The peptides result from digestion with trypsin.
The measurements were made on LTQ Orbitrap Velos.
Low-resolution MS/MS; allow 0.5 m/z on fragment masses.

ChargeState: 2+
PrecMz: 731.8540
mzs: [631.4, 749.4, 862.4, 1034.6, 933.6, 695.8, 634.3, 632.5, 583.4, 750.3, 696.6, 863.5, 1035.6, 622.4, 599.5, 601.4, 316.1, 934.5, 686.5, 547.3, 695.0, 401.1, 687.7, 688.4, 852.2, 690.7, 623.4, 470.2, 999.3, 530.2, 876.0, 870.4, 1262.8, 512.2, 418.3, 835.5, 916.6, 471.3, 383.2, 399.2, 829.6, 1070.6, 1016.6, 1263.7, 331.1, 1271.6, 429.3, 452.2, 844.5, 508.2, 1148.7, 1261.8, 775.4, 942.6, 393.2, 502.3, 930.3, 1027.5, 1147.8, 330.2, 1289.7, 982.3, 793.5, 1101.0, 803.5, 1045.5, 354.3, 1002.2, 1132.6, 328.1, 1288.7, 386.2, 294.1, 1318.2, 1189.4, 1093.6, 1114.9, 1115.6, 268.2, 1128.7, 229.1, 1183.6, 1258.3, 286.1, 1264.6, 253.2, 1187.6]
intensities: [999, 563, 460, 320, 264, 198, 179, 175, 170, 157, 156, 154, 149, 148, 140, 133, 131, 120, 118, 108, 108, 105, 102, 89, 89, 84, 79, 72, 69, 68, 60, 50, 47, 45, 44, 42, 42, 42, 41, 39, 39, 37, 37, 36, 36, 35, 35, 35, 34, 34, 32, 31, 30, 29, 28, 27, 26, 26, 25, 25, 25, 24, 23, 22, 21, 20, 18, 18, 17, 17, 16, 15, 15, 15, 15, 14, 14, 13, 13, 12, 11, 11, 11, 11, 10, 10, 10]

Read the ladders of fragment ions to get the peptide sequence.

The precursor at m/z 731.8540, charge 2+, has a neutral mass of 1461.693 Da.

y series, C-terminal residue first, counted from water plus a proton (19.018):
y ion 331.1: +312.1 = tentatively R + R
y ion 418.3: +87.2 = S
y ion 547.3: +129.0 = E
y ion 634.3: +87.0 = S
y ion 749.4: +115.1 = D
y ion 862.4: +113.0 = L/I
y ion 933.6: +71.2 = A
y ion 1034.6: +101.0 = T
y ion 1147.8: +113.2 = L/I
y ion 1262.8: +115.0 = D
MH+ exceeds the last y ion by 199.9, corresponding to a mass that would fit A + E, or L/I + S, or T + V

Starting from a proton (1.007), the b series reads from the N-terminus:
b ion 316.1: +315.1 = a mass that would fit E + W
b ion 429.3: +113.2 = L/I
b ion 601.4: +172.1 = a mass that would fit A + T, or D + G
b ion 829.6: +228.2 = a mass that would fit D + L/I, or E + V, or M + P, or N + N
b ion 1045.5: +215.9 = a mass that would fit D + T, or E + S

Reading, N- to C-terminus: [gap 199.9]DLTALDSES[gap 312.1] (unresolved stretches are given as masses). Leu and Ile weigh the same, so both are written L.

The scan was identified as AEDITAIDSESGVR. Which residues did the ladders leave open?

- AE: calculated 200.080, observed 199.9
- GVR: calculated 312.191, observed 312.1
Whole peptide: calculated 1461.695 Da, measured 1461.693.

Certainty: 99%
Matched peaks: 331.1 y3 +GVR, 418.3 y4 +S, 547.3 y5 +E, 634.3 y6 +S, 749.4 y7 +D, 862.4 y8 +I, 933.6 y9 +A, 1034.6 y10 +T, 1147.8 y11 +I, 1262.8 y12 +D, 696.6 y13^2 +E, 316.1 b3 +AED, 429.3 b4 +I, 601.4 b6 +TA, 829.6 b8 +ID, 1045.5 b10 +SE, 844.5 y8-H2O, 1016.6 y10-H2O, 512.2 b5-H2O, 583.4 b6-H2O, 1027.5 b10-H2O, 1271.6 b13-NH3, 502.3 a5, 401.1 a4 or y4-NH3, 750.3 y7 iso1, 863.5 y8 iso1, 934.5 y9 iso1, 1035.6 y10 iso1, 1263.7 y12 iso1